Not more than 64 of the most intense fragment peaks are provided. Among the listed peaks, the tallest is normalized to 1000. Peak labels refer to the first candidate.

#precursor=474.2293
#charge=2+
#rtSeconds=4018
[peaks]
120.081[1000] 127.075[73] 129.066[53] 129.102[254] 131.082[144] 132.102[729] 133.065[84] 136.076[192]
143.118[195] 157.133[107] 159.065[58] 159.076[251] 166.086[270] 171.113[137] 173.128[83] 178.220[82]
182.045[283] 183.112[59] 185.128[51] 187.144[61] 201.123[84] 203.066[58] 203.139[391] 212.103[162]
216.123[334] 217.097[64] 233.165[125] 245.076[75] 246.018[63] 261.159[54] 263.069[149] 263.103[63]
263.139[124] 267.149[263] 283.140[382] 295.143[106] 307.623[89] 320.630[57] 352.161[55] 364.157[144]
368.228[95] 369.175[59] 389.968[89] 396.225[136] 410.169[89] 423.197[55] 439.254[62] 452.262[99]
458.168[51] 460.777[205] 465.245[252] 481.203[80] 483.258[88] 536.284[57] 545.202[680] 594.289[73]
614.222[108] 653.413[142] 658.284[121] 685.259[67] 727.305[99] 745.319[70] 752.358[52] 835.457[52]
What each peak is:
132.102: y1
203.139: y2
263.069: b2
545.202: b5
658.284: b6
745.319: b7
185.128: y2-H2O
410.169: b4-CH4SO
481.203: b5-CH4SO
594.289: b6-CH4SO
727.305: b7-H2O
752.358: b8-CH4SO
283.140: internal PNA
396.225: internal PNAL
483.258: internal PNALS
Peptide call: DM[+15.9949]PNALSAL
Assignment confidence: near certain
Lower-ranked matches: none
Modifications: oxidation on M2; Theoretical neutral mass: 946.4430 Da; Explained intensity: 32%; Bond coverage: 5 of 8; From protein: Hemoglobin subunit alpha (HBA1, P69905); Protein positions: 76-84; Organism: Homo sapiens; Order not shown by the fragments: D1-M2, P3-A5

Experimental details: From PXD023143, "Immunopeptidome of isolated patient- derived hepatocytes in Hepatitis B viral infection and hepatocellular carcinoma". The origin of the sample is Homo sapiens. Was there a digestion step? No, the peptides were measured without protease treatment. Acquired on Orbitrap Fusion Lumos with HCD.